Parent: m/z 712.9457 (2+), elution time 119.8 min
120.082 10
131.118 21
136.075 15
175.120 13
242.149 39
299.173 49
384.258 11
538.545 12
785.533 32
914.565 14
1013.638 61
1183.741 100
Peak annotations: 175.120 y1 +R, 785.533 y7, 914.565 y8 +E, 1013.638 y9 +V, 1183.741 y11 +GI, 242.149 b2 +LQ, 299.173 b3 +G, 384.258 y7-H2O^2+
Potential peptides:
1. LQGIVESLLLLAR (0.99)
Precursor mass error: +0.4 ppm | Explained intensity: 85% | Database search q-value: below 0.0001 | Precursor neutral mass: 1423.877 Da

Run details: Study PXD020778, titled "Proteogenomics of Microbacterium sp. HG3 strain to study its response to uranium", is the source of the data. In terms of species, the sample is from Microbacterium sp. Experimental condition: strain: HG3. The proteins had been digested by trypsin. The spectra were recorded on Q Exactive HF.